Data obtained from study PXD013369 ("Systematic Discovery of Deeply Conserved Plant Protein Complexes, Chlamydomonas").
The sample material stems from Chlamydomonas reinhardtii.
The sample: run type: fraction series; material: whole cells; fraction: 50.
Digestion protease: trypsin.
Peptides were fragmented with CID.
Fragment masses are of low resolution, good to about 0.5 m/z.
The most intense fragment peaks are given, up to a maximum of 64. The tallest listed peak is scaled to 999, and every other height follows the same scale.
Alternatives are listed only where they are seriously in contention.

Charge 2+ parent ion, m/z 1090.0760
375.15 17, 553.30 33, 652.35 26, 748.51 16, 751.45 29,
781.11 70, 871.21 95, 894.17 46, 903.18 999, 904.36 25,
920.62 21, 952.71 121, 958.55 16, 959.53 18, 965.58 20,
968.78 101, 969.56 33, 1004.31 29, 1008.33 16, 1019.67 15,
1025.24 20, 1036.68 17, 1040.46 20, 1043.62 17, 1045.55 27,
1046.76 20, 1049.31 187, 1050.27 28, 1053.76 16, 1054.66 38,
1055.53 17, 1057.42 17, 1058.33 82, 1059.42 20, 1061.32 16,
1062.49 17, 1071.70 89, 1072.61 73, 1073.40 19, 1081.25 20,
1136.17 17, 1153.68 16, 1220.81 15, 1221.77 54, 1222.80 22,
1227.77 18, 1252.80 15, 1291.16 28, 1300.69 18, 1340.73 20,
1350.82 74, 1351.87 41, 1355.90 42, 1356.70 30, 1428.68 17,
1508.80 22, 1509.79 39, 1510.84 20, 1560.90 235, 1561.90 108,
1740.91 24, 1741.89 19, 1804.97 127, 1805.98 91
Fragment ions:
553.30  y5
652.35  y6 +V
751.45  y7 +V
965.58  y9 +TI
1221.77  y11 +QQ
1350.82  y12 +E
1560.90  y14 +PI
781.11  y14²⁺
1804.97  y16 +PM(ox)
903.18  y16²⁺
952.71  y17²⁺ +V
894.17  y16-H2O²⁺
1509.79  b13-H2O
1222.80  y11 M+1
1351.87  y12 M+1
1561.90  y14 M+1
1805.98  y16 M+1
Interpretation: QFVPM(ox)PIEQQTIVVYAATK, almost certain, 99%
Elemental formula: C100H159N23O29S | Error: -0.9 ppm | Bonds covered: 9 of 18 | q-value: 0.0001 | Protein match: ATP synthase subunit alpha (atpA, Q96550)